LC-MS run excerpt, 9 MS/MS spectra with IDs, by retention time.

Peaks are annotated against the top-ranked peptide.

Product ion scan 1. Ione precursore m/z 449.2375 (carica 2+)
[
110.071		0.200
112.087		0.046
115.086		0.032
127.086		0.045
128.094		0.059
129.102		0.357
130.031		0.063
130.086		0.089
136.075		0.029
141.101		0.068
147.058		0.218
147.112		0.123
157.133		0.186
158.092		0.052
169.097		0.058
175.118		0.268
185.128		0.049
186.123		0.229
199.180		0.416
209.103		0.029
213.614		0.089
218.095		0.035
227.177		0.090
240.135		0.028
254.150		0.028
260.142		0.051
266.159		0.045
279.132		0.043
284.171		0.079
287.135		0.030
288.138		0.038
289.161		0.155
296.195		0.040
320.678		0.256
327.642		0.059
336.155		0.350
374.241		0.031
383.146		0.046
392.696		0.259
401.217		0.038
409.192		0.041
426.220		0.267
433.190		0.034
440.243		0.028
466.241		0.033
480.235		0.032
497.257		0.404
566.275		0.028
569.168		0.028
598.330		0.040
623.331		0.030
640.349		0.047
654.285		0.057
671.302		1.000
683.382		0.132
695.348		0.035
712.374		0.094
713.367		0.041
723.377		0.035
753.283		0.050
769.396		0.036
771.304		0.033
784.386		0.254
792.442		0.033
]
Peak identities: y1 = 175.12, y3 = 289.16, y4 = 426.22, y4²⁺ = 213.61, y5 = 497.26, y6 = 671.30, y6²⁺ = 336.16, y7 = 784.39, y7²⁺ = 392.70, b2 = 227.18, b3 = 401.22, y1-NH3 = 158.09, y4-NH3 = 409.19, y5-NH3 = 480.24, y6-NH3²⁺ = 327.64, a2 = 199.18, internal-AH = 209.10, internal-LC[+71.0371]-CO = 260.14, internal-LC[+71.0371] = 288.14, internal-C[+71.0371]AH = 383.15, immonium H = 110.07, immonium R-NH3 = 112.09
Best match: ILC[+71.0371]AHGGR (confidence 90%)

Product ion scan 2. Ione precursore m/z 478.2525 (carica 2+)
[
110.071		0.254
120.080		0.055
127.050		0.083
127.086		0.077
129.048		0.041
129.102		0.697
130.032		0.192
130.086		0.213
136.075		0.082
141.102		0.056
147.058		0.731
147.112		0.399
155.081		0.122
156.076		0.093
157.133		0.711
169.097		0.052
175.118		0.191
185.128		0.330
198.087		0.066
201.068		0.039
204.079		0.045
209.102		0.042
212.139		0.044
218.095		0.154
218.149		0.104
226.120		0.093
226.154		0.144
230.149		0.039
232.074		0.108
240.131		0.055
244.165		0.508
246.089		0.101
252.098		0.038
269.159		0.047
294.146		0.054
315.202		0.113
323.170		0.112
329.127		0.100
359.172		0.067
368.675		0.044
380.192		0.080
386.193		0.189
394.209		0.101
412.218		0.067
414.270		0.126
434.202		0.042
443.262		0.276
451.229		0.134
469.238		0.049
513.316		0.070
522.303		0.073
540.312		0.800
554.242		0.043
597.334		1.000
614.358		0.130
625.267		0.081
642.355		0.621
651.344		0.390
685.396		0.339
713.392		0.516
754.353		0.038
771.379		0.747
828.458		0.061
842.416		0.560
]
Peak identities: y1 = 147.11, y2 = 218.15, y4 = 443.26, y5 = 540.31, y6 = 597.33, y7 = 771.38, y7²⁺ = 386.19, y8 = 842.42, b2 = 185.13, b3 = 359.17, y1-H2O = 129.10, y1-NH3 = 130.09, y7-NH3 = 754.35, a2 = 157.13, internal-GP-CO = 127.09, internal-GP = 155.08, internal-C[+71.0371]G-CO = 204.08, internal-AC[+71.0371]-CO = 218.10, internal-PQ = 226.12, internal-C[+71.0371]G = 232.07, internal-AC[+71.0371] = 246.09, internal-PPQ = 323.17, internal-C[+71.0371]GP = 329.13, internal-GPPQ = 380.19, internal-PPQA = 394.21
Best match: IAC[+71.0371]GPPQAK (confidence 90%)

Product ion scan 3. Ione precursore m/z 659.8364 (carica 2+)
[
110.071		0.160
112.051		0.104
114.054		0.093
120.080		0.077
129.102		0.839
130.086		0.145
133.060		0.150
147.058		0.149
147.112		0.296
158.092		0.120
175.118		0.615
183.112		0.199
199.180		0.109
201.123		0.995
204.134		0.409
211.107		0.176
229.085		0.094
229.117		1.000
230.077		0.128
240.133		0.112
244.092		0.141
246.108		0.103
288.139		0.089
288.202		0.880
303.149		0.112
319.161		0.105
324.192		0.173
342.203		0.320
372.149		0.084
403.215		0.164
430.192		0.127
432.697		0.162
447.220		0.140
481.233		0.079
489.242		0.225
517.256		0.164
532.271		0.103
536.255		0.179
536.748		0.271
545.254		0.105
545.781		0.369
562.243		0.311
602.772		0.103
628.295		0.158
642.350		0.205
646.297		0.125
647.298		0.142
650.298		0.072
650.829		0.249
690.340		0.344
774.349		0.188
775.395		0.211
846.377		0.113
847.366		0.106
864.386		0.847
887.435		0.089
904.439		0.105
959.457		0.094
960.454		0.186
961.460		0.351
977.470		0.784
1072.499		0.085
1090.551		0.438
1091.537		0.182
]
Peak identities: y1 = 147.11, y2 = 204.13, y3 = 319.16, y4 = 447.22, y5 = 562.24, y6 = 690.34, y7 = 864.39, y7²⁺ = 432.70, y8 = 977.47, y8²⁺ = 489.24, y9 = 1090.55, y9²⁺ = 545.78, b2 = 229.12, b3 = 342.20, y1-H2O = 129.10, y1-NH3 = 130.09, y4-NH3 = 430.19, y7-H2O = 846.38, y7-NH3 = 847.37, y8-H2O = 959.46, y8-NH3 = 960.45, b2-H2O = 211.11, b3-H2O = 324.19, a2 = 201.12, prec-H2O²⁺ = 650.83, internal-DQ = 244.09, internal-LC[+71.0371] = 288.14, internal-C[+71.0371]K = 303.15
Best match: EVILC[+71.0371]KDQDGK (confidence 90%)

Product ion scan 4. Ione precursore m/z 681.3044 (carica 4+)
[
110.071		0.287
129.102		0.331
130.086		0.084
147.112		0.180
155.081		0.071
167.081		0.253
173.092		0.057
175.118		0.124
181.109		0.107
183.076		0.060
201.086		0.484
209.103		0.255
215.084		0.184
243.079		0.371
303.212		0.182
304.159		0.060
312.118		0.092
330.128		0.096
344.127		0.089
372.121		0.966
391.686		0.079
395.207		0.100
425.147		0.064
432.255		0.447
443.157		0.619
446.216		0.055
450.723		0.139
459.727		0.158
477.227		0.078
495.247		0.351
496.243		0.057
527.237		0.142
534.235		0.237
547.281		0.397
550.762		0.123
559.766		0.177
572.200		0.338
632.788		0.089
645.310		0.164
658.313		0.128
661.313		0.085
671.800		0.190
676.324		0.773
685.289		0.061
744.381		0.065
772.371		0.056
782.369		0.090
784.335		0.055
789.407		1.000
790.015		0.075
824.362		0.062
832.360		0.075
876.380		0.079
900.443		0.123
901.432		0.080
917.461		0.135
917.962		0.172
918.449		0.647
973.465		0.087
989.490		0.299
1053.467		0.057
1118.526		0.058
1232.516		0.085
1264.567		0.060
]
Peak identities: y1 = 175.12, y3 = 446.22, y6 = 645.31, y7 = 782.37, y7²⁺ = 391.69, y9 = 1053.47, y9²⁺ = 527.24, y11 = 1264.57, y11²⁺ = 632.79, y14²⁺ = 832.36, a2 = 129.10, immonium H = 110.07
Best match: VGPTC[+71.0371]ADEKSPC[+71.0371]QPNPC[+71.0371]HGAAPC[+71.0371]R (confidence 90%)

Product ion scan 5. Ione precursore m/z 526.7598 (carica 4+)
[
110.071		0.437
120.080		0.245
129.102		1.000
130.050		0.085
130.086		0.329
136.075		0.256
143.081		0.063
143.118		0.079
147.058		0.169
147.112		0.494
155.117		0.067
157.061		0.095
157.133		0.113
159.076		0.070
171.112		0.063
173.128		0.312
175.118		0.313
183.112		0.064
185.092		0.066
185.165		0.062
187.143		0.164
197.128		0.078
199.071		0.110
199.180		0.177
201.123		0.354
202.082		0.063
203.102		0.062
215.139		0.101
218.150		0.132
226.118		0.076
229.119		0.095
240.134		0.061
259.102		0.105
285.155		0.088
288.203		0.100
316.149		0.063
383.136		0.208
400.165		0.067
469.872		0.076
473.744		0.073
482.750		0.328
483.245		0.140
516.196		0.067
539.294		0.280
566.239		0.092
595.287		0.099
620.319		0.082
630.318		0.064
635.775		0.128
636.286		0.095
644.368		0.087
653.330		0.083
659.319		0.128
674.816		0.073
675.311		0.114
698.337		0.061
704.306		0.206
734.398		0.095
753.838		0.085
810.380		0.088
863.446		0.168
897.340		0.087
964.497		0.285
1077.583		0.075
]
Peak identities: y1 = 147.11, y2 = 218.15, y11²⁺ = 635.78, y12²⁺ = 704.31, y12³⁺ = 469.87, y13²⁺ = 753.84, y14²⁺ = 810.38, b2 = 201.12, y1-H2O = 129.10, y1-NH3 = 130.09, b2-H2O = 183.11, a2 = 173.13, internal-SNG = 259.10, internal-NGL = 285.16, internal-PQC[+71.0371] = 400.17, immonium H = 110.07
Best match: LSNGLLVHGPQC[+71.0371]HSENEAK (confidence 90%)

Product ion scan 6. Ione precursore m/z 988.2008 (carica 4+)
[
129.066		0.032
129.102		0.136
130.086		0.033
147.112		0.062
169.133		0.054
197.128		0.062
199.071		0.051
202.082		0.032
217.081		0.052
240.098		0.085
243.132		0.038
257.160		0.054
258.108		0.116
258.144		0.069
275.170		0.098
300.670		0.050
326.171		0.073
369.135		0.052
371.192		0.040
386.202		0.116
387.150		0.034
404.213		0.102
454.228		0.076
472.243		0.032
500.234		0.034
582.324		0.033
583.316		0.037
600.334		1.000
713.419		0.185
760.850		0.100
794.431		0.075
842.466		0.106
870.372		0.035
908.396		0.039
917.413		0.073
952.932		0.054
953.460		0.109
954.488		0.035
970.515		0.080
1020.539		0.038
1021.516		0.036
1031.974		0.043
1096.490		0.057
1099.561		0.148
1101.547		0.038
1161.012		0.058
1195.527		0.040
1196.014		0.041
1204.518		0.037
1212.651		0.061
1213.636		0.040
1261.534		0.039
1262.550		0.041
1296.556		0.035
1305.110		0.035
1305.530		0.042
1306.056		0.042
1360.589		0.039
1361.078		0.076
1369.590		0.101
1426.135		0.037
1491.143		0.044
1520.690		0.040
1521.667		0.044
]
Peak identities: y1 = 147.11, y2 = 275.17, y3 = 404.21, y5 = 600.33, y5²⁺ = 300.67, y6 = 713.42, y7 = 842.47, y8 = 970.52, y9 = 1099.56, y10 = 1212.65, b7 = 794.43, b9 = 1020.54, b13 = 1520.69, b13²⁺ = 760.85, b16²⁺ = 917.41, b17²⁺ = 952.93, b19²⁺ = 1031.97, b20²⁺ = 1096.49, b21²⁺ = 1161.01, b22²⁺ = 1204.52, b23²⁺ = 1261.53, b24³⁺ = 870.37, b25²⁺ = 1369.59, b26²⁺ = 1426.14, y1-H2O = 129.10, y1-NH3 = 130.09, y2-H2O = 257.16, y2-NH3 = 258.14, y3-H2O = 386.20, y5-H2O = 582.32, y5-NH3 = 583.32, y27-NH3²⁺ = 1521.67, b16-H2O²⁺ = 908.40, b22-H2O²⁺ = 1195.53, b22-NH3²⁺ = 1196.01, b24-NH3²⁺ = 1296.56, b25-H2O²⁺ = 1360.59, b25-NH3²⁺ = 1361.08, internal-PV-CO = 169.13, internal-PV = 197.13, internal-SE-H2O = 199.07, internal-SN = 202.08, internal-SE = 217.08, internal-EQ-H2O = 240.10, internal-EI = 243.13, internal-EQ = 258.11, internal-PVE = 326.17, internal-IEQ = 371.19, internal-EQE = 387.15, internal-PVEQ = 454.23, internal-EIEQ = 500.23
Best match: LKNGFPHPEPDC[+71.0371]NPSEAASEESNSEIEQEIPVEQK (confidence 90%)

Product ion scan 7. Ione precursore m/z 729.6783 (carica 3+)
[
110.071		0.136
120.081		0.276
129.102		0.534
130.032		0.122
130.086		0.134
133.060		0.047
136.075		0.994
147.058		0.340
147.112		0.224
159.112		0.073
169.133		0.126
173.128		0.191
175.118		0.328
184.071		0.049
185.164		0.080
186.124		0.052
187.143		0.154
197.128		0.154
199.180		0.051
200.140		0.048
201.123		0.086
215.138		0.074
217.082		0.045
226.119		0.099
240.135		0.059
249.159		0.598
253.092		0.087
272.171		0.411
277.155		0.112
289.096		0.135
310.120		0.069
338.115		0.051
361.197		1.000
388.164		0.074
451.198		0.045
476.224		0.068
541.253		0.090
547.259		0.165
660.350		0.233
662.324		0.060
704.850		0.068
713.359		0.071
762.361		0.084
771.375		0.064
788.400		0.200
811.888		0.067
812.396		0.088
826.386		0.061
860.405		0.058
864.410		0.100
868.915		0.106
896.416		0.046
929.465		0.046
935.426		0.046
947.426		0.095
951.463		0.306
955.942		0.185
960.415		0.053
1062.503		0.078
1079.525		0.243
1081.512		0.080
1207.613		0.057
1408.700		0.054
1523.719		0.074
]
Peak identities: y1 = 175.12, y2 = 361.20, y3 = 476.22, y4 = 547.26, y5 = 660.35, y6 = 788.40, y7 = 951.46, y8 = 1079.53, y9 = 1207.61, y11 = 1408.70, y11²⁺ = 704.85, y12 = 1523.72, y12²⁺ = 762.36, y13²⁺ = 811.89, y14²⁺ = 868.92, y15²⁺ = 955.94, b2 = 277.16, b3 = 451.20, y6-NH3 = 771.38, y8-NH3 = 1062.50, y14-NH3²⁺ = 860.41, y15-NH3²⁺ = 947.43, a2 = 249.16, internal-C[+71.0371]N = 289.10, internal-YC[+71.0371]-CO = 310.12, internal-YC[+71.0371] = 338.12, internal-C[+71.0371]NV = 388.16, immonium Y = 136.08, y13²⁺ isotope = 812.40
Best match: LYC[+71.0371]NVDSNKQYQLADWR (confidence 90%)

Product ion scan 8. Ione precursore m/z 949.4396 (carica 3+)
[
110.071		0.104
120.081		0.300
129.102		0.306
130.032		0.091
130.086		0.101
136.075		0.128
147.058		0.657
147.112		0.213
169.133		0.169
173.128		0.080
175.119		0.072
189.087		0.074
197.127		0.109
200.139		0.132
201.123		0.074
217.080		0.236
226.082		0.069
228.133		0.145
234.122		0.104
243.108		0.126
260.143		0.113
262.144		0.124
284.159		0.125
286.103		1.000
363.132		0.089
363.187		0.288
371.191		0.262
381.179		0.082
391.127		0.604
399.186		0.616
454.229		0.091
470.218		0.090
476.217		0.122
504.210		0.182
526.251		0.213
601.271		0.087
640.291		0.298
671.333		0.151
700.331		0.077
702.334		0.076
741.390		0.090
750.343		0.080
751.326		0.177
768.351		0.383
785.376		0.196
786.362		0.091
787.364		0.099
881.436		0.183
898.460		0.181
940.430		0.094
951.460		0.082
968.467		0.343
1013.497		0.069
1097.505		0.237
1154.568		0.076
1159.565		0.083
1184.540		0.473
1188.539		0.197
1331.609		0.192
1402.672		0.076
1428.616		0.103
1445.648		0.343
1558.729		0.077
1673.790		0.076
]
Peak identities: y1 = 147.11, y3 = 363.19, y4 = 526.25, y5 = 640.29, y6 = 768.35, y7 = 881.44, y8 = 968.47, y9 = 1097.51, y10 = 1184.54, y11 = 1331.61, y12 = 1445.65, y13 = 1558.73, b2 = 217.08, b3 = 391.13, b4 = 504.21, b6 = 700.33, b7 = 787.36, y1-H2O = 129.10, y1-NH3 = 130.09, y6-H2O = 750.34, y6-NH3 = 751.33, y12-NH3 = 1428.62, a2 = 189.09, a3 = 363.13, a4 = 476.22, internal-PV-CO = 169.13, internal-SI-CO = 173.13, internal-PV = 197.13, internal-NI-CO = 200.14, internal-SI = 201.12, internal-NI = 228.13, internal-QN = 243.11, internal-PVS = 284.16, internal-PVSS = 371.19, immonium F = 120.08, immonium Y = 136.08
Best match: TDC[+71.0371]LPVSSTAQNINFSESIQNYTDK (confidence 90%)

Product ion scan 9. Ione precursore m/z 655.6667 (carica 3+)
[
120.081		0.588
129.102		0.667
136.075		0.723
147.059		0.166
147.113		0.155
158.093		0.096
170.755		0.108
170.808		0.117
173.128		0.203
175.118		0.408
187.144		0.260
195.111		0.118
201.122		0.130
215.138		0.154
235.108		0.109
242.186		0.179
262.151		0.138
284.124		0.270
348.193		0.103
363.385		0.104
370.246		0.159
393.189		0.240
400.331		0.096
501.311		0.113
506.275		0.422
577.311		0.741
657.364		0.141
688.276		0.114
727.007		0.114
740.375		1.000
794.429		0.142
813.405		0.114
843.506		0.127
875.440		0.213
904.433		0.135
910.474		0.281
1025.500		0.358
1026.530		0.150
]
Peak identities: y1 = 175.12, y2 = 262.15, y3 = 393.19, y4 = 506.28, y5 = 577.31, y6 = 740.38, y8 = 910.47, y9 = 1025.50, b2 = 242.19, b3 = 370.25, y1-NH3 = 158.09, internal-YA = 235.11, internal-PAD = 284.12, internal-LYA = 348.19, immonium Y = 136.08
Best match: LKQPADC[+71.0371]LDGLYALMSR (confidence 90%)

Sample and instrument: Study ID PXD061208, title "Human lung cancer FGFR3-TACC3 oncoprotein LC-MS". Sample from Homo sapiens. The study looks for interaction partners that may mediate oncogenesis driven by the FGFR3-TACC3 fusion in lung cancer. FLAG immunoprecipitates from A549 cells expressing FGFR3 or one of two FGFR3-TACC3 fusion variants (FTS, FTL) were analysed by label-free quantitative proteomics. Sample conditions: strain: A549; material: cell lysate immunoprecipitate; genotype: FGFR3 overexpression; extract: anti-FLAG immunoprecipitation. The protease used was trypsin. MS2 spectra: HCD, acquired on Orbitrap Exploris 480.